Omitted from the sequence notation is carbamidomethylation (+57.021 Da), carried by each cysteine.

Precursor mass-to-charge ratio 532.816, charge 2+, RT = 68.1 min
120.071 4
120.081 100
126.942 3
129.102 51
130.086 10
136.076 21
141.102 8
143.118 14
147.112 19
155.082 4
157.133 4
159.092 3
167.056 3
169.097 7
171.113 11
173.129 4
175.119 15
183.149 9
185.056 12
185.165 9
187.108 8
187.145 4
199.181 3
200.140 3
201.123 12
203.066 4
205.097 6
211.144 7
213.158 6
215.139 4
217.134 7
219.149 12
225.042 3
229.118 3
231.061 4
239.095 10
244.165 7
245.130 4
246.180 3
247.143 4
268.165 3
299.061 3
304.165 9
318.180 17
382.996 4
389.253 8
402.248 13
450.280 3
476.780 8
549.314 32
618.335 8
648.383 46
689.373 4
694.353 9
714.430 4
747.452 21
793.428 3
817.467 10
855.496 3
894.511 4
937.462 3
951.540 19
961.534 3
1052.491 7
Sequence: IGFVVFGLGR, probability 0.99
Formula: C52H81N13O11
Calculated mass: 1063.6179 Da
Cleavages seen: 7 of 9
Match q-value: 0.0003
Protein: Putative oxidoreductase YrbE (yrbE, A0A2B4S0Z5)
Precursor neutral mass: 1063.617 Da
Stretches of unproven order: G7-G9
What each peak is: {"y1 +R": 175.119, "y4 +GLG": 402.248, "y5 +F": 549.314, "y6 +V": 648.383, "y7 +V": 747.452, "y9 +GF": 951.540, "b2 +IG": 171.113, "b3 +F": 318.180, "a2": 143.118, "internal GF": 205.097, "internal FV-CO": 219.149, "internal FV": 247.143, "internal GFV": 304.165, "immonium F": 120.081}

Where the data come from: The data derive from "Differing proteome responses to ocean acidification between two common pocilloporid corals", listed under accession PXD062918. Material from Stylophora pistillata was analysed. Sample details: material: whole body tissue; treatment: seawater pCO2 ~940 ppm; time: 62 days; medium: seawater at 28 C; method: Q Exactive HF, label-free. Cleaved with trypsin. The method of fragmentation was HCD.